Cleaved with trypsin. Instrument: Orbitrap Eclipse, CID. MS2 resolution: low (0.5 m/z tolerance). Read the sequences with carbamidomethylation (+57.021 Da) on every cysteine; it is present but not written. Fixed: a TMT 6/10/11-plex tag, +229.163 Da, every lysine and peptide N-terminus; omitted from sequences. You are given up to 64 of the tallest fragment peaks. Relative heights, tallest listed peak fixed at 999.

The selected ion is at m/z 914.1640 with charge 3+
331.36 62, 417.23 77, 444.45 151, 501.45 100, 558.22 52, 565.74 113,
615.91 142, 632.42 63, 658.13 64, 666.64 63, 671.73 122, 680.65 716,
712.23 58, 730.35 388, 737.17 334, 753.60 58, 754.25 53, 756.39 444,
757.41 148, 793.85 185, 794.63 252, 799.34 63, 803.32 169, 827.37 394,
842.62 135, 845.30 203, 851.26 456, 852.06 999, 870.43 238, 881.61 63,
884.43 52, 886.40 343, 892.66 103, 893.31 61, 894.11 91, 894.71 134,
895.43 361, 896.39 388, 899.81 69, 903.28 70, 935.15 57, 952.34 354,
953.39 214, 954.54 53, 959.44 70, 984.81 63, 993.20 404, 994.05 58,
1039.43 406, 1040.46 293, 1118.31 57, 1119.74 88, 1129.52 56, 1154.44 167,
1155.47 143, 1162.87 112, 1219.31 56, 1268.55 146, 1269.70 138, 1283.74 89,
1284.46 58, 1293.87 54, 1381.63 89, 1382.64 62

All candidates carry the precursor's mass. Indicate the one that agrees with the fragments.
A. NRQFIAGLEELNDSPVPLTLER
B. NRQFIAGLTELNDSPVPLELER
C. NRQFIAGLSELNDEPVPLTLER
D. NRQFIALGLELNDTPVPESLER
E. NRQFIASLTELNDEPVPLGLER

Answer: B
How many b and y ions match? 9 for A, 21 for B, 10 for C, 9 for D and 6 for E.

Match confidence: 0.99
Fragment ions: 417.23 y3, 756.39 y6, 952.34 y8, 1039.43 y9, 1154.44 y10, 1268.55 y11, 1381.63 y12, 959.44 b6, 1129.52 b8, 565.74 b8++, 615.91 b9++, 680.65 b10++, 737.17 b11++, 793.85 b12++, 851.26 b13++, 895.43 b14++, 993.20 b16++, 1162.87 b19++, 1219.31 b20++, 1283.74 b21++, 870.43 b5-H2O, 757.41 y6 iso1, 953.39 y8 iso1, 1040.46 y9 iso1, 1155.47 y10 iso1, 1269.70 y11 iso1, 1382.64 y12 iso1